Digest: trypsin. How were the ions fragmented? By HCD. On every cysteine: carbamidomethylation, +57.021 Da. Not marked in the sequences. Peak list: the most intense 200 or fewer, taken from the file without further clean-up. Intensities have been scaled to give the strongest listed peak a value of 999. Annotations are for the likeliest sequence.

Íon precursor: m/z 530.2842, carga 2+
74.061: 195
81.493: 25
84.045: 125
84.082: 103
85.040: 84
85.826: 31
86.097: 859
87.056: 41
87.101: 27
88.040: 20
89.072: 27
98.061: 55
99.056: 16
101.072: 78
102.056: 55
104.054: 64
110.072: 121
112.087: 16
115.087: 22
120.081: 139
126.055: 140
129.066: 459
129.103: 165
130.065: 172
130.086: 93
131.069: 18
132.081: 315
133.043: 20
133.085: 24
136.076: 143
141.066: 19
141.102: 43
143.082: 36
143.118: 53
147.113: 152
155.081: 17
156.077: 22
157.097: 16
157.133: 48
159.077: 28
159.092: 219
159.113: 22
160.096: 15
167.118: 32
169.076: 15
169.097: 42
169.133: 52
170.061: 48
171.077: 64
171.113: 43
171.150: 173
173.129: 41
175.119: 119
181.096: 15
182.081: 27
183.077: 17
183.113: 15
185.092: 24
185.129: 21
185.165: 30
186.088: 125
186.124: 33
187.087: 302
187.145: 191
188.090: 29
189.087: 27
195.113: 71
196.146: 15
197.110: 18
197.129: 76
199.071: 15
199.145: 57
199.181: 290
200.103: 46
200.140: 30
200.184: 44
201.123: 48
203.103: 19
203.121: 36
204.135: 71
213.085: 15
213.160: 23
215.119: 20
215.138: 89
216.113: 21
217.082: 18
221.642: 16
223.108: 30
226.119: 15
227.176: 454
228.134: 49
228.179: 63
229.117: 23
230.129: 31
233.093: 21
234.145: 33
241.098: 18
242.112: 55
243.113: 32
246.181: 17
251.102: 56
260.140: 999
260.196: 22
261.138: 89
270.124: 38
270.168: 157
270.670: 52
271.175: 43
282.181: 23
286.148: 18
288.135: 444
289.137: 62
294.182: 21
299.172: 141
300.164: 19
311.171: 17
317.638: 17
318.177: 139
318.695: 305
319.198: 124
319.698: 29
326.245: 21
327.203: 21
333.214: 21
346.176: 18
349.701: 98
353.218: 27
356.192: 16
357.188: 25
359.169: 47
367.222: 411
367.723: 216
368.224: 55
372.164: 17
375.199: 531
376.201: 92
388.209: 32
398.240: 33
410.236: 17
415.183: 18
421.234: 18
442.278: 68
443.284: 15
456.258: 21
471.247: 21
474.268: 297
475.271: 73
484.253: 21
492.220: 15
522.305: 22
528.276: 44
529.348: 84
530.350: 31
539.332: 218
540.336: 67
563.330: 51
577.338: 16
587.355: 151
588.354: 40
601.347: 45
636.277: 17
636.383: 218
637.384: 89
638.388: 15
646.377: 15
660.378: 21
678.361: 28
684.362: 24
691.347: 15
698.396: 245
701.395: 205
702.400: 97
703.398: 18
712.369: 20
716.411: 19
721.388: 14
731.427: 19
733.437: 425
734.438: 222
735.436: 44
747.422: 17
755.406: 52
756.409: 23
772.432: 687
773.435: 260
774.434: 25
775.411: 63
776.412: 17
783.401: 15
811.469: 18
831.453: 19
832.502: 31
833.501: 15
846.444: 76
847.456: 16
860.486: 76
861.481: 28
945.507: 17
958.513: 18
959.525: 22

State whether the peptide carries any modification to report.
None to report.

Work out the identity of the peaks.
147.113,y(1)
204.135,y(2)
318.177,y(4)
375.199,y(5)
474.268,y(6)
587.355,y(7)
294.182,y(7)^2
701.395,y(8)
772.432,y(9)
958.513,y(10)
288.135,b(2)
359.169,b(3)
129.103,y(1)-H2O
130.086,y(1)-NH3
186.124,y(2)-H2O
684.362,y(8)-NH3
755.406,y(9)-NH3
471.247,y(10)-NH3^2
270.124,b(2)-H2O
74.061,a(1)
260.140,a(2)
299.172,int. ANL
327.203,int. NLV
372.164,int. WAN
398.240,int. ANLV
84.082,imm(K-NH3)
86.097,imm(L/I)
87.056,imm(N)
159.092,imm(W)
87.101,imm(L/I)+i
160.096,imm(W)+i
289.137,b(2)+i
376.201,y(5)+i
475.271,y(6)+i
588.354,y(7)+i
702.400,y(8)+i
703.398,y(8)+2i
756.409,y(9)-NH3+i
773.435,y(9)+i
774.434,y(9)+2i

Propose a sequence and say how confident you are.
- TWANLVGGGGK, secure

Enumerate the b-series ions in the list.
b2 and b3.

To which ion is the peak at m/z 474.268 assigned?
m/z 474.268, ion y(6), the last 6 residues (VGGGGK), charge 1+.

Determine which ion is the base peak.
m/z 260.140 is labelled a(2), which refers to the first 2 residues (TW), charge 1+, minus CO.

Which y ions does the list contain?
y1, y2, y4, y5, y6, y7, y8, y9 and y10.